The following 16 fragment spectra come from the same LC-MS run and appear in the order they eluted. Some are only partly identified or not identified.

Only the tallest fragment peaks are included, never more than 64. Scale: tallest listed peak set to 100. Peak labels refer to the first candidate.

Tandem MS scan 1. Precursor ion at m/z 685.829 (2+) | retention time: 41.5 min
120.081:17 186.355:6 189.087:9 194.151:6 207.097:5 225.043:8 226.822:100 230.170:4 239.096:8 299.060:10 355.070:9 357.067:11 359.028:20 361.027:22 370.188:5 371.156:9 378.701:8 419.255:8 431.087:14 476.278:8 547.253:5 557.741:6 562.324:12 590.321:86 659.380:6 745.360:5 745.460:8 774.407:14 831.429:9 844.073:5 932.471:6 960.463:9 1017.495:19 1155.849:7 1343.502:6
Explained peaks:
mz,ion
207.097,y2
419.255,b1
476.278,b2
590.321,b3
774.407,b5
831.429,b6
960.463,b7
1017.495,b8
189.087,y2-H2O
562.324,a3
932.471,a7
371.156,int(PSGE)
120.081,F immonium
Candidates:
* [TMTpro]-NGNPSGEGFTS	almost certain, 99%
Molecular formula: C51[13C]7H88N14[15N]2O22

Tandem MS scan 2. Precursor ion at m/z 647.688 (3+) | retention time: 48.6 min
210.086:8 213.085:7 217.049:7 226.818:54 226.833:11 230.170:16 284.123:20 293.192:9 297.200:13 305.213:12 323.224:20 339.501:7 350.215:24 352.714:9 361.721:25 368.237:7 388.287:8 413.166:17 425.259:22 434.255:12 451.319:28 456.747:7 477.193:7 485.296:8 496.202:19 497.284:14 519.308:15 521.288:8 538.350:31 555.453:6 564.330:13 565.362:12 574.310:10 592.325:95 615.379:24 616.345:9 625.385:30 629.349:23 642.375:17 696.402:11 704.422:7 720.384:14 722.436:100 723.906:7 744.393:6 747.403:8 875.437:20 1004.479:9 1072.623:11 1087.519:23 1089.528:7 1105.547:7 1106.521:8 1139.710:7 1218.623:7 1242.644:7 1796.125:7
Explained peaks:
mz,ion
451.319,y1
538.350,y2
625.385,y3
722.436,y4
361.721,y4++
434.255,b1
521.288,b2
592.325,b3
875.437,b6
1004.479,b7
1218.623,b9
704.422,y4-H2O
352.714,y4-H2O++
574.310,b3-H2O
1087.519,b8-H2O
564.330,a3
284.123,int(PGE)
413.166,int(PGEE)
305.213,cleaved tag
Candidates:
* [TMTpro]-ESAPGEETLPSSK[TMTpro] selected as M+1	almost certain, 99%
Molecular formula: C71[13C]14H140N16[15N]4O30
Protein's organism: Bdellovibrio bacteriovorus

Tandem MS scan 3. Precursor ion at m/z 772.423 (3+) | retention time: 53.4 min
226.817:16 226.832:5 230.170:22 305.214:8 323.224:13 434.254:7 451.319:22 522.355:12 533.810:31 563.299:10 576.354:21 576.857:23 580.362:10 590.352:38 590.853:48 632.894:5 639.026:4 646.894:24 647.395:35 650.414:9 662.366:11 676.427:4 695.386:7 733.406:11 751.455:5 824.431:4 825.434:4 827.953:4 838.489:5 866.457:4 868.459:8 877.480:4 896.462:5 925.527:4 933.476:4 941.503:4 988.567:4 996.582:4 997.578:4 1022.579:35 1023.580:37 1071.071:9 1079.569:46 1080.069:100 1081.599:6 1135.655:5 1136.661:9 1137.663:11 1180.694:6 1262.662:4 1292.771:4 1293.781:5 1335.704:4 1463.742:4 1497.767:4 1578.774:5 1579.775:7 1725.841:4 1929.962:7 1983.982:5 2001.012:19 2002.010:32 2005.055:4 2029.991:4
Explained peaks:
mz,ion
451.319,y1
580.362,y2
695.386,y3
824.431,y4
941.503,y10++
434.254,b1
563.299,b2
662.366,b3
733.406,b4
896.462,b5
868.459,b9++
305.214,cleaved tag
825.434,y4 M+1
Candidates:
* [TMTpro]-EQ[Deamidated]VAYYK[TMTpro]EDEK[TMTpro]	highly likely, 90%
Molecular formula: C86[13C]21H166N16[15N]6O33

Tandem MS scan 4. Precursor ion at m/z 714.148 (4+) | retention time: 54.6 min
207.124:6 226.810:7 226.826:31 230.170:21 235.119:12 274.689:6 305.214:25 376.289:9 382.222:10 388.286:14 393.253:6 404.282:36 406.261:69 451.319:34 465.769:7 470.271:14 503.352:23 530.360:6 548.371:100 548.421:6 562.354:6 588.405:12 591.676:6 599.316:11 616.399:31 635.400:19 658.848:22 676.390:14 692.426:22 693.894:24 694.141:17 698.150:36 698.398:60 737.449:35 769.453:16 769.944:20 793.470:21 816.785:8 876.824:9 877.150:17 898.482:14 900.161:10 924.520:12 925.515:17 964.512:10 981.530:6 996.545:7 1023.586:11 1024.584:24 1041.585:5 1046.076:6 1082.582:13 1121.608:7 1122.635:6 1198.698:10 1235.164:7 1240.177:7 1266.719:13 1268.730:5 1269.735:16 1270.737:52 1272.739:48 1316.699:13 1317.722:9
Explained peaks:
mz,ion
451.319,y1
548.371,y2
274.689,y2++
981.530,y5
1082.582,y6
1316.699,y8
658.848,y8++
996.545,y11++
816.785,y15+++
406.261,b1
616.399,b3
769.453,b8++
1046.076,b12++
530.360,y2-H2O
964.512,y5-NH3
1041.585,b7-CH4SO
588.405,a3
698.150,parent-CH4SO++++
305.214,cleaved tag
698.398,parent-CH4SO++++ M+1
Candidates:
* [TMTpro]-TPIM[Oxidation]VNEK[TMTpro]PHTW[Dioxidation]TNPK[TMTpro]	highly likely, 85%
Molecular formula: C109[13C]21H208N26[15N]6O36S
Protein's organism: Bdellovibrio bacteriovorus

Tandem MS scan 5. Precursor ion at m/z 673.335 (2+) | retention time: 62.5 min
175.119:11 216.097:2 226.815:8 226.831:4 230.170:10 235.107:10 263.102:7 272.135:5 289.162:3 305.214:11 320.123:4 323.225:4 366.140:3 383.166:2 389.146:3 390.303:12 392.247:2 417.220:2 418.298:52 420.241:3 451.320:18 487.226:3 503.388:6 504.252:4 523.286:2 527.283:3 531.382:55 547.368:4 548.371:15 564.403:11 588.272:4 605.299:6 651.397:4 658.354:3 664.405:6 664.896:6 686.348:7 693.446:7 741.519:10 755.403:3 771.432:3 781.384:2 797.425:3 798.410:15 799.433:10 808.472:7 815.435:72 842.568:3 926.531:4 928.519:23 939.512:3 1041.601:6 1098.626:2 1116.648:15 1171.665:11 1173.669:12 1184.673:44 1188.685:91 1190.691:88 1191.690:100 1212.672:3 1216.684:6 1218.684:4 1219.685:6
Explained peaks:
mz,ion
451.320,y1
564.403,y2
693.446,y3
808.472,y4
939.512,y5
263.102,b2
320.123,b3
389.146,b4-H2O
235.107,a2
305.214,cleaved tag
Candidates:
* DFGSMDELK[TMTpro]	highly likely, 90%
Molecular formula: C52[13C]7H93N11[15N]2O20S
Protein's organism: Bdellovibrio bacteriovorus

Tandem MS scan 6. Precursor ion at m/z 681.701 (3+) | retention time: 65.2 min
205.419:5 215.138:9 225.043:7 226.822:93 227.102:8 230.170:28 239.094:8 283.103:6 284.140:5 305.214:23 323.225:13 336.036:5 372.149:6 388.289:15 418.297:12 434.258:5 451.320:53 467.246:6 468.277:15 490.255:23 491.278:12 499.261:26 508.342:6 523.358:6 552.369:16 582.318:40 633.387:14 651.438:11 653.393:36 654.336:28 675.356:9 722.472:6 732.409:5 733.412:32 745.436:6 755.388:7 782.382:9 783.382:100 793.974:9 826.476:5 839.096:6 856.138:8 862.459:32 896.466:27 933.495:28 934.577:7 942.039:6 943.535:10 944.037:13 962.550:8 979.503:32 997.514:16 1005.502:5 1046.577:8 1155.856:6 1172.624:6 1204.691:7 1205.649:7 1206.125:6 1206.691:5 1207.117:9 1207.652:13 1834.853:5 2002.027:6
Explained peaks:
mz,ion
451.320,y1
733.412,y4
862.459,y5
933.495,y6
467.246,y6++
1046.577,y7
434.258,b1
491.278,b2
654.336,b3
783.382,b4
896.466,b5
997.514,b6
979.503,b6-H2O
755.388,a4
283.103,int(D[Dehydrated]GQ)
305.214,cleaved tag
Candidates:
* [TMTpro]-EGYEITLAED[Dehydrated]GQK[TMTpro]	highly likely, 85%
Molecular formula: C78[13C]14H145N17[15N]4O30
Protein's organism: Bdellovibrio bacteriovorus

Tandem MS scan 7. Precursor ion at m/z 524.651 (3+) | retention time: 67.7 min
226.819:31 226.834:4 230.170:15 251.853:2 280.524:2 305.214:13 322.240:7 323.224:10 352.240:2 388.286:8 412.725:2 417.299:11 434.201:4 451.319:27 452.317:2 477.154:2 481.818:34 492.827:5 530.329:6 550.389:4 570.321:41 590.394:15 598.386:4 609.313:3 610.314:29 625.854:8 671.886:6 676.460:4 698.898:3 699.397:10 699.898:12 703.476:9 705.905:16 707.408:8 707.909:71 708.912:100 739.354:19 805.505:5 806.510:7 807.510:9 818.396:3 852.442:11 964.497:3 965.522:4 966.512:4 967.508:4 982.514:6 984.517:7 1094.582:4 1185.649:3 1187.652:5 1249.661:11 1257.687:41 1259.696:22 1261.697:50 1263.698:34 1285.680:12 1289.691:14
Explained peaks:
mz,ion
451.319,y1
417.299,y4++
481.818,y5++
610.314,b2
739.354,b3
852.442,b4
965.522,b5
590.394,y2-NH3
703.476,y3-NH3
352.240,y3-NH3++
530.329,y6-H2O++
305.214,cleaved tag
Candidates:
* [TMTpro]-W[Trp->Kynurenin]DELLRK[TMTpro]	highly likely, 90%
Molecular formula: C59[13C]14H120N14[15N]4O19

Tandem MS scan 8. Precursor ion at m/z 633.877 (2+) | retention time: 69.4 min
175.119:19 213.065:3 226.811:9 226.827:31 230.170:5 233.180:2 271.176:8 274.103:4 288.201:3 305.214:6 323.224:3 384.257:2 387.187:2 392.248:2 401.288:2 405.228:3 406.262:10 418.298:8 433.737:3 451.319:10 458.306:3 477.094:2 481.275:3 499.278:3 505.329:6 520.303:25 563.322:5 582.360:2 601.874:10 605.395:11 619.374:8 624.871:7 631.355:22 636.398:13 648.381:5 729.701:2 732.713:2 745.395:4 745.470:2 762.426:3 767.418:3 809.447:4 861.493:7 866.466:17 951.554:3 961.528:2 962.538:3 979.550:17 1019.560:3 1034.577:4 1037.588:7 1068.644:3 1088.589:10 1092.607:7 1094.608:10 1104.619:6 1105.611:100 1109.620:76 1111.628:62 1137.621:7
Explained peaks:
mz,ion
175.119,y1
288.201,y2
401.288,y3
458.306,y4
648.381,y5
762.426,y6
861.493,y7
406.262,b1
505.329,b2
619.374,b3
809.447,b4
866.466,b5
979.550,b6
271.176,y2-NH3
384.257,y3-NH3
631.355,y5-NH3
745.395,y6-NH3
951.554,a6
624.871,parent-H2O++
305.214,cleaved tag
Candidates:
* [TMTpro]-TVNW[Trp->Kynurenin]GLIR	less likely, 30%
* [TMTpro]-TVNW[Trp->Kynurenin]GLLR	less likely, 30%
* [TMTpro]-TVNW[Trp->Kynurenin]GILR	less likely, 30%
These differ only by I and L, which have the same mass.

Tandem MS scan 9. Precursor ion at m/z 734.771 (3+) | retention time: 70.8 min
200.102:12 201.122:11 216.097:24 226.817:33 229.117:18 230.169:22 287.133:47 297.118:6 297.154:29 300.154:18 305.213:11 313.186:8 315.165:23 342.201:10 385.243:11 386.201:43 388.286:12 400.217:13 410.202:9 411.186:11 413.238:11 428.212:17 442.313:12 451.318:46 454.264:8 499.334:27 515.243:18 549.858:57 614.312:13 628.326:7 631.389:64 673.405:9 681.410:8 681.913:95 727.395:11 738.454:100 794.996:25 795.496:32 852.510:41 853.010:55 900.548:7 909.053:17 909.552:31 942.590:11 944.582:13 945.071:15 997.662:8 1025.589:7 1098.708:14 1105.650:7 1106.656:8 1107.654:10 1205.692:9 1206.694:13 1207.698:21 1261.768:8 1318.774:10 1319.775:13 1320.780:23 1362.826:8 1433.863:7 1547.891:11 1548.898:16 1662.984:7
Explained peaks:
mz,ion
451.318,y1
442.313,y2++
997.662,y3
499.334,y3++
1098.708,y4
549.858,y4++
1261.768,y5
631.389,y5++
1362.826,y6
681.913,y6++
738.454,y7++
794.996,y8++
852.510,y9++
909.053,y10++
315.165,b3
386.201,b4
614.312,b6
727.395,b7
673.405,y6-NH3++
297.154,b3-H2O
200.102,int(QA)
201.122,int(LD-CO)
216.097,int(SQ)
229.117,int(LD)
287.133,int(SQA)
300.154,int(ALD)
313.186,int(QAL)
342.201,int(LDI)
400.217,int(SQAL)
413.238,int(ALDI)
428.212,int(QALD)
305.213,cleaved tag
795.496,y8++ M+1
853.010,y9++ M+1
909.552,y10++ M+1
Candidates:
* VSQALDILTYTNK[TMTpro]K[TMTpro]	almost certain, 99%
Molecular formula: C87[13C]14H170N20[15N]4O29

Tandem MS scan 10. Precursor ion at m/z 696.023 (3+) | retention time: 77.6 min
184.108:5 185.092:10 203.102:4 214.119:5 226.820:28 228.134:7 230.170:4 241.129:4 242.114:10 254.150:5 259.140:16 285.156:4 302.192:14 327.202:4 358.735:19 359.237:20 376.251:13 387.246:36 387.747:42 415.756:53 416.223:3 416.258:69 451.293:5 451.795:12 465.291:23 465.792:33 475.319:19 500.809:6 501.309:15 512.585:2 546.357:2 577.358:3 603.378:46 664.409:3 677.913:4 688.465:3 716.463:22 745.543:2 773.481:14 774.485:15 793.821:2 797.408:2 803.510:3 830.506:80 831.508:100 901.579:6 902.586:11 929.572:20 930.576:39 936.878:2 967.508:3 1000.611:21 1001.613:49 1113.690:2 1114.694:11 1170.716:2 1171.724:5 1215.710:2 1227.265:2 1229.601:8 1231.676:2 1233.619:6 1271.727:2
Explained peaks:
mz,ion
475.319,b2
603.378,b4
716.463,b5
773.481,b6
688.465,a5
Candidates:
* [TMTpro]-GLGALGYTM[Oxidation]Q[Deamidated]RPTEDR	less likely, 30%

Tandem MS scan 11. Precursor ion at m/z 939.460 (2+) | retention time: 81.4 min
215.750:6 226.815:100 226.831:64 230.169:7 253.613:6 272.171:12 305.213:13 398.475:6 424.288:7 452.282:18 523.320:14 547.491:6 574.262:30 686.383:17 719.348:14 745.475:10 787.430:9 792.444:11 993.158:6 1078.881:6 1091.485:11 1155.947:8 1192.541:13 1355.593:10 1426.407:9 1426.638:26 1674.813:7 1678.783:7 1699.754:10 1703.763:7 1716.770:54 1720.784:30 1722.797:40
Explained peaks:
mz,ion
272.171,y2
719.348,y5
1091.485,y8
1192.541,y9
1355.593,y10
1426.638,y11
452.282,b1
523.320,b2
686.383,b3
787.430,b4
574.262,y4-NH3
424.288,a1
305.213,cleaved tag
Candidates:
* [TMTpro]-FAYTGWEQW[Dioxidation]TPR	highly likely, 85%
Molecular formula: C82[13C]7H121N19[15N]2O24
Protein's organism: Bdellovibrio bacteriovorus

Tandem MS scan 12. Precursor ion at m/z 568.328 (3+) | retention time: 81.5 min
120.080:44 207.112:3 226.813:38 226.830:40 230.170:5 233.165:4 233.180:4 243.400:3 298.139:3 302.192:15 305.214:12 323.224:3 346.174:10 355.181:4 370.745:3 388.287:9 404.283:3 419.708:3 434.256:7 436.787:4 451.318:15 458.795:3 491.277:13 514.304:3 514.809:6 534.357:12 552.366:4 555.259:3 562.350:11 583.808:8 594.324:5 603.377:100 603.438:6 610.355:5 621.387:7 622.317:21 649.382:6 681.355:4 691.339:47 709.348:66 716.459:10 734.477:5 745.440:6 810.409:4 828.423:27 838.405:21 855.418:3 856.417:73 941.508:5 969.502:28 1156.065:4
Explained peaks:
mz,ion
451.318,y1
534.357,y2
621.387,y3
734.477,y4
434.256,b1
491.277,b2
622.317,b3
709.348,b4
856.417,b5
969.502,b6
603.377,y3-H2O
302.192,y3-H2O++
716.459,y4-H2O
691.339,b4-H2O
838.405,b5-H2O
594.324,a3
681.355,a4
828.423,a5
941.508,a6
120.080,F immonium
305.214,cleaved tag
Candidates:
* [TMTpro]-EGMSFLLST[Dehydrated]K[TMTpro]	about even, 50%
* [TMTpro]-EGMSFLLS[Dehydrated]TK[TMTpro]	about even, 40%
Same sequence; the site is what is uncertain.
Protein's organism: Bdellovibrio bacteriovorus

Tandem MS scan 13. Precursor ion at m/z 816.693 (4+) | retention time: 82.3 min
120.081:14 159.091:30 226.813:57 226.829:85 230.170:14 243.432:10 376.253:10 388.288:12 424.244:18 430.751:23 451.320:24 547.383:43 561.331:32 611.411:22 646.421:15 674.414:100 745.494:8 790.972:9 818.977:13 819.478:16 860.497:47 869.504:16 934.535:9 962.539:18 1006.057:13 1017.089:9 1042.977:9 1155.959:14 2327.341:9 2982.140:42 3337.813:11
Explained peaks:
mz,ion
451.320,y1
547.383,y4++
611.411,y5++
818.977,y9++
869.504,y10++
962.539,y12++
1006.057,y13++
376.253,b1
561.331,b4
674.414,b5
860.497,b6
646.421,a5
120.081,F immonium
159.091,W immonium
819.478,y9++ M+1
Candidates:
* [TMTpro]-AAGGLWFGWSGETGNEDQPLK[TMTpro]K[TMTpro] selected as M+3	almost certain, 99%
Molecular formula: C130[13C]21H229N31[15N]6O42

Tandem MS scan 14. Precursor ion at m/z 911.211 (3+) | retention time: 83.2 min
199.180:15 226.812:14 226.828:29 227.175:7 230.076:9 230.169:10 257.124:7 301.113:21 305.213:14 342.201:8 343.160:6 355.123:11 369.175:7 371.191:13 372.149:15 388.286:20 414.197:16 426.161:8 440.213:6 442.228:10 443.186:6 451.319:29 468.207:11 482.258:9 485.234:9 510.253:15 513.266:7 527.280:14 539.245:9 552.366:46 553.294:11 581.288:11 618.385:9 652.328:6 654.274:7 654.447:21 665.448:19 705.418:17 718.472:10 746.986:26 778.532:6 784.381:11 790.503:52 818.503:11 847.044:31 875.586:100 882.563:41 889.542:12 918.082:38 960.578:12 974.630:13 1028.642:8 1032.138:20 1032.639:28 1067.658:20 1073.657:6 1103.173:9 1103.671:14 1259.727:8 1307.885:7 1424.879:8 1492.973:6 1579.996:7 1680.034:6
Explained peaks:
mz,ion
451.319,y1
552.366,y2
665.448,y3
778.532,y4
875.586,y5
1307.885,y6
654.447,y6++
718.472,y7++
1492.973,y8
746.986,y8++
1579.996,y9
790.503,y9++
847.044,y10++
882.563,y11++
918.082,y12++
974.630,y13++
1032.138,y14++
1067.658,y15++
1103.173,y16++
227.175,b2
342.201,b3
527.280,b5
784.381,b8
510.253,b5-NH3
581.288,b6-NH3
652.328,b7-NH3
199.180,a2
230.076,int(DN)
257.124,int(NAA)
301.113,int(DNA)
343.160,int(LDN)
371.191,int(AADL)
372.149,int(DNAA)
414.197,int(LDNA)
618.385,int(GQK[TMTpro])
705.418,int(SGQK[TMTpro])
305.213,cleaved tag
1032.639,y14++ M+1
1103.671,y16++ M+1
Candidates:
* LLDNAAADLAAISGQK[TMTpro]PLITK[TMTpro]	almost certain, 99%
Molecular formula: C110[13C]14H213N27[15N]4O36

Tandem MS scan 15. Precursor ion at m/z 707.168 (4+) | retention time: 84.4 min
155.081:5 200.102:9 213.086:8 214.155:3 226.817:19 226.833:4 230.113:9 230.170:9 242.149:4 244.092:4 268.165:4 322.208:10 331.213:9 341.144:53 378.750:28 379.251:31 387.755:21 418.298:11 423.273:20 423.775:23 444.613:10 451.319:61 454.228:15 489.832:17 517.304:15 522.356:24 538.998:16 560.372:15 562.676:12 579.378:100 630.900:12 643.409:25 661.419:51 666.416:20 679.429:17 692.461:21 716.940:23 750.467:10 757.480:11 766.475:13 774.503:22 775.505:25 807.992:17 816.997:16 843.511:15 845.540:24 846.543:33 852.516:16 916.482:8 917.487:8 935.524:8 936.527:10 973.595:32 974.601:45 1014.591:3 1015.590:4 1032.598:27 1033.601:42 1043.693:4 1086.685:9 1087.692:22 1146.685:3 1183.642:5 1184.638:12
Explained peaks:
mz,ion
451.319,y1
679.429,y3
750.467,y4
418.298,b1
489.832,b3++
630.900,b6++
666.416,b7++
716.940,b8++
766.475,b9++
816.997,b10++
852.516,b11++
661.419,y3-H2O
331.213,y3-H2O++
807.992,b10-H2O++
843.511,b11-H2O++
Candidates:
* [TMTpro]-LK[TMTpro]QPANATVTAIEQ[Deamidated]AVEK[TMTpro] selected as M+1	more likely than not, 65%
* [TMTpro]-LK[TMTpro]QPANATVTAIEQAVEK[TMTpro] selected as M+2	less likely, 25%
The 1 Da shift has two readings: isotope or deamidation.

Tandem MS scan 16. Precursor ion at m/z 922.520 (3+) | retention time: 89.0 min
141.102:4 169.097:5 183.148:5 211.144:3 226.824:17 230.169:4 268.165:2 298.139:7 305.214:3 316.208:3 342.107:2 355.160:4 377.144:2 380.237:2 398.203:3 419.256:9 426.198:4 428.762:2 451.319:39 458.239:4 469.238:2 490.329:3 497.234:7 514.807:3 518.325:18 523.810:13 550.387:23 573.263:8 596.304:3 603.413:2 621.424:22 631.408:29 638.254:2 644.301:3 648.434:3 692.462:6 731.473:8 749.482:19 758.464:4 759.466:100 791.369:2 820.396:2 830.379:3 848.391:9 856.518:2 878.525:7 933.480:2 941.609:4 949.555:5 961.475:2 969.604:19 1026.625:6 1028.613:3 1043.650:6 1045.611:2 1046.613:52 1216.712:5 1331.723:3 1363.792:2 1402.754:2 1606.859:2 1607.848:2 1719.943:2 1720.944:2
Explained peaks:
mz,ion
451.319,y1
550.387,y2
621.424,y3
692.462,y4
749.482,y5
878.525,y6
949.555,y7
1046.613,y8
523.810,y8++
1363.792,y11
419.256,b1
518.325,b2
631.408,b3
759.466,b4
856.518,b5
969.604,b6
1026.625,b7
1331.723,b9
1402.754,b10
1606.859,b12
1719.943,b13
514.807,y8-H2O++
490.329,a2
603.413,a3
731.473,a4
941.609,a6
141.102,int(PA-CO)
169.097,int(PA)
183.148,int(PI-CO)
211.144,int(PI)
268.165,int(PIG)
298.139,int(PAE)
355.160,int(PAEG)
377.144,int(W[Trp->Kynurenin]DA)
426.198,int(PAEGA)
458.239,int(PIGW[Trp->Kynurenin])
497.234,int(PAEGAA)
573.263,int(PIGW[Trp->Kynurenin]D)
644.301,int(PIGW[Trp->Kynurenin]DA)
305.214,cleaved tag
1720.944,b13 M+1
Candidates:
* [TMTpro]-NVLQPIGW[Trp->Kynurenin]DAFGLPAEGAAVK[TMTpro]	highly likely, 90%
Molecular formula: C115[13C]14H203N27[15N]4O35

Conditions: The digesting enzyme was trypsin. The peptides were measured on Orbitrap Fusion Lumos.